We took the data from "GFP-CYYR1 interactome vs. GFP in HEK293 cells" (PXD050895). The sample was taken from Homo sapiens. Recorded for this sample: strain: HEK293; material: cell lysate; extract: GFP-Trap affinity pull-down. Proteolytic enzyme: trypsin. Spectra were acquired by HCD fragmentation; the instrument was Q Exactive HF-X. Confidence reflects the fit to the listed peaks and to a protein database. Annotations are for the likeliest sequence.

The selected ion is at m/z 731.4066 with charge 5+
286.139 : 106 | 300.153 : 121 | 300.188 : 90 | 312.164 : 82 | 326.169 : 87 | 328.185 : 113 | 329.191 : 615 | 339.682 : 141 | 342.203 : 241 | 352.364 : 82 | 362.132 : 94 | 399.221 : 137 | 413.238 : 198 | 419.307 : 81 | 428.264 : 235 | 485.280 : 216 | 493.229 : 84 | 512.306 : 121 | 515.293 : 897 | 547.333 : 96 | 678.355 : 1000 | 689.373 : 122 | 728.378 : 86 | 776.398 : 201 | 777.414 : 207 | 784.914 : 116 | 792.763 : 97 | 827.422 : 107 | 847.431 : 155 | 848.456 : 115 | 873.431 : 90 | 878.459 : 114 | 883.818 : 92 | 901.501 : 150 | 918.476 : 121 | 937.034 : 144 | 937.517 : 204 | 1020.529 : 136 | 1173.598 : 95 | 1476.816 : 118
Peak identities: y_3 +PGR at 329.191, y_4 +V at 428.264, y_5 +S at 515.293, y_6 +Y at 678.355, y_6^2 at 339.682, y_7 +V at 777.414, y_8 +A at 848.456, y_24^3 at 883.818, b_3 +LLD at 342.203, b_4 +A at 413.238, b_5 +V at 512.306, b_7 +DT at 728.378, y_3-NH3 at 312.164, b_8-H2O at 873.431, int(DAV) at 286.139, int(LDA) at 300.153, int(PVE) at 326.169, int(LDAV) at 399.221, int(DTYI) at 493.229
Ranked matches:
#1 LLDAVDTYIPVPARDLEKPFLLPVEAVYSVPGR, good
PTMs: none
Elemental formula: C171H270N40O48
Calculated monoisotopic mass: 3651.9916 Da
Bond coverage: 11 of 32
From protein: Elongation factor Tu, mitochondrial (TUFM, P49411)
Neutral mass: 3651.997 Da
Residues the ladder does not order: L1-D3, D6-T7, Y8-I9, P10-E25, P31-R33